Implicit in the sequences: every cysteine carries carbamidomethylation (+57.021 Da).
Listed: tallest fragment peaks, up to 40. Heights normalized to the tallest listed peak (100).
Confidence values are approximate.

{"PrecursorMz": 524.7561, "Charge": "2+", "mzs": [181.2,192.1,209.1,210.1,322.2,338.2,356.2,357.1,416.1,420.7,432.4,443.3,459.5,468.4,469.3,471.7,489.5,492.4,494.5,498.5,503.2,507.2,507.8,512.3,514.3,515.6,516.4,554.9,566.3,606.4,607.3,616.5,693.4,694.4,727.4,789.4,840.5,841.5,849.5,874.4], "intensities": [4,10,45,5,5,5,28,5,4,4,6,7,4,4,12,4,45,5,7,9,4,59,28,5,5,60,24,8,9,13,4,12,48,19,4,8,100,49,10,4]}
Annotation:
  322.2 y2 +FR
  469.3 y3 +F
  606.4 y4 +H
  693.4 y5 +S
  840.5 y6 +F
  420.7 y6²⁺
  489.5 y7²⁺ +H
  209.1 b2 +AH
  356.2 b3 +F
  443.3 b4 +S
  727.4 b6 +HF
  874.4 b7 +F
  192.1 b2-NH3
  338.2 b3-H2O
  181.2 a2
  515.6 precursor-H2O²⁺
  357.1 b3 13C
  607.3 y4 13C
  694.4 y5 13C
  841.5 y6 13C
Proposed sequence: AHFSHFFR - 99%
Modifications: none | Mass error: -5.9 ppm | Share of listed intensity explained: 68% | Cleavages seen: 7 of 7 | Organism: Chlamydomonas reinhardtii | Observed mass: 1047.498 Da

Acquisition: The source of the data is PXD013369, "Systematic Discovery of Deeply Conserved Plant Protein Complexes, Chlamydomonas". The sample was prepared from Chlamydomonas reinhardtii. Native lysis (liquid N2 grinding, freeze-thaw, NP40 buffer, sonication) or CelLytic PN nuclear extraction; SEC (BioSep-SEC-s4000) or mixed-bed ion exchange (PolyWAX-PolyWAX-PolyCAT); trypsin digestion (SP3 or in solution); C18 desalting; 75 min topspeed CID LC-MS/MS on Orbitrap Fusion or Fusion Lumos. Conditions of this sample: run type: fraction series; strain: UTEX 2337 (cell wall-less); material: whole cells; extract: nuclear extract (CelLytic PN kit); method: size exclusion fractionation (BioSep-SEC-s4000), Orbitrap Fusion; fraction: 34. Proteins were digested with trypsin. The fragment scans are low resolution (about ±0.5 m/z).